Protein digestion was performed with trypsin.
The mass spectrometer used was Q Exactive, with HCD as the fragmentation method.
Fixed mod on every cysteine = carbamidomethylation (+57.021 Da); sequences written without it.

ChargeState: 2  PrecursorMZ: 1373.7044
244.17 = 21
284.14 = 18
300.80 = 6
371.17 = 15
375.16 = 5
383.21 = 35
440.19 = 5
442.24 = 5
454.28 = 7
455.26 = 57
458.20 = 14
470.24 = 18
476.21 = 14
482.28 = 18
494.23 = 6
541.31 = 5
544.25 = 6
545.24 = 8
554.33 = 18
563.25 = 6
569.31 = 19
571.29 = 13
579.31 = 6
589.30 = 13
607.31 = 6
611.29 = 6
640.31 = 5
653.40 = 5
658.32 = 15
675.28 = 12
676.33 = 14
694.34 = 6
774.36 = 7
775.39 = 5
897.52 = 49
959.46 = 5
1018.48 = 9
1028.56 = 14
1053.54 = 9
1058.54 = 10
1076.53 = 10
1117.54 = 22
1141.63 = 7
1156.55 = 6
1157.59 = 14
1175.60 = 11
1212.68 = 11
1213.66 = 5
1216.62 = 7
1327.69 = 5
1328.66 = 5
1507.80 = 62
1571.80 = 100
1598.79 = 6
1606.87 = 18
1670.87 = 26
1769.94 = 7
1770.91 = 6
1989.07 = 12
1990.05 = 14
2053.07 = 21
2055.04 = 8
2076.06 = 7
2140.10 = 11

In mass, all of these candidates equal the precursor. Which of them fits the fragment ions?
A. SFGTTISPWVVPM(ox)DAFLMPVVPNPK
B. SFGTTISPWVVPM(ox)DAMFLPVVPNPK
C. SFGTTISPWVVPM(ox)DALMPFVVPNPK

C, peptide SFGTTISPWVVPM(ox)DALMPFVVPNPK.

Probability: 0.99
Assigned peaks: {"244.17": "y2", "455.26": "y4", "554.33": "y5", "653.40": "y6", "897.52": "y8", "1028.56": "y9", "1141.63": "y10", "1212.68": "y11", "1327.69": "y12", "1571.80": "y14", "1670.87": "y15", "1769.94": "y16", "2053.07": "y18", "2140.10": "y19", "494.23": "b5", "607.31": "b6", "694.34": "b7", "1076.53": "b10", "1175.60": "b11", "1507.80": "y14-CH4SO", "1606.87": "y15-CH4SO", "1989.07": "y18-CH4SO", "375.16": "b4-H2O", "476.21": "b5-H2O", "589.30": "b6-H2O", "676.33": "b7-H2O", "959.46": "b9-H2O", "1058.54": "b10-H2O", "1157.59": "b11-H2O", "579.31": "a6", "284.14": "PW internal", "371.17": "SPW internal", "383.21": "PWV internal", "470.24": "SPWV internal", "482.28": "PWVV internal", "675.28": "PM(ox)DALM internal"}